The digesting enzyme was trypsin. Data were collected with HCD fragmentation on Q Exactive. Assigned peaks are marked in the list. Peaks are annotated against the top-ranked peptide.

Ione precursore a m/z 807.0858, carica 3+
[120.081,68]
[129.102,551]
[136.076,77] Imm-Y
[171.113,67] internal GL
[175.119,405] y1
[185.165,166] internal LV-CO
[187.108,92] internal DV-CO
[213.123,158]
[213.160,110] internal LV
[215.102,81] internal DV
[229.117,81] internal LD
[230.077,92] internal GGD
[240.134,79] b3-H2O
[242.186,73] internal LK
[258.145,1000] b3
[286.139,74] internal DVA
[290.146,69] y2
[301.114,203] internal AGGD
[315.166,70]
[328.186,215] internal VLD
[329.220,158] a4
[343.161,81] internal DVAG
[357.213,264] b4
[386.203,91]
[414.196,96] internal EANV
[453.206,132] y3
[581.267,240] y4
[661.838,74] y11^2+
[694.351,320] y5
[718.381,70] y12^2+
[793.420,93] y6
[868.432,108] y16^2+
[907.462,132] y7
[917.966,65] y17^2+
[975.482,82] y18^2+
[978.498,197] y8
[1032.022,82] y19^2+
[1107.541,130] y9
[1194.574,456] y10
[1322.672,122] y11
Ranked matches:
- SGLVLDVAGGDLKSEANVIQYDR	firm, 99%
Chemical formula: C104H171N29O37
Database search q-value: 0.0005
Order taken from the database: S1-L3, A8-D11